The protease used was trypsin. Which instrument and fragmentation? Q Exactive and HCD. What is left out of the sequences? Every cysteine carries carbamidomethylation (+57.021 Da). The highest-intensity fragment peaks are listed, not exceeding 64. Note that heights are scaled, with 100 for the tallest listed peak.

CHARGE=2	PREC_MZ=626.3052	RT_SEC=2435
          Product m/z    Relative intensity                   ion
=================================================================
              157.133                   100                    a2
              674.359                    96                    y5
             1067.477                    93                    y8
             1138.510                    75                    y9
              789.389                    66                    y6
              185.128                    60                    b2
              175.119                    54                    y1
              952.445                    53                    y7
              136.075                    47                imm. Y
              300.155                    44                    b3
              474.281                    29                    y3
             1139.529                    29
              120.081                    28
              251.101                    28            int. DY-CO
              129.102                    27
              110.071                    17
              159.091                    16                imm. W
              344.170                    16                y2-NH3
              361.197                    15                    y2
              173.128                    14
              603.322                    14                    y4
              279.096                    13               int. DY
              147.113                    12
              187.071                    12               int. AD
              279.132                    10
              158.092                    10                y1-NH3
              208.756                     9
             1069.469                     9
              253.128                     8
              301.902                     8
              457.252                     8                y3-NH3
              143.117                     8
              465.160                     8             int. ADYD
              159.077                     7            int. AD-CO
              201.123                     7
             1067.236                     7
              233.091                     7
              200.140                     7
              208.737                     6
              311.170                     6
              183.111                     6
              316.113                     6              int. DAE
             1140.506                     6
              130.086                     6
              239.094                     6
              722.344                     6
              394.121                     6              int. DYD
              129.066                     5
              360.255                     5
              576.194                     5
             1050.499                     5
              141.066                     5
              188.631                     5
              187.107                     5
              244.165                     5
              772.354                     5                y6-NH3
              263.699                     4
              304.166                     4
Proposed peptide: IADYDAELWR (99%)
PTMs: none; Formula: C57H82N14O18; Calculated monoisotopic mass: 1250.5932 Da; Mass error: +2.2 ppm; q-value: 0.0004; Observed mass: 1250.596 Da; Cleavage: one end was not made by the enzyme; Order not shown by the fragments: none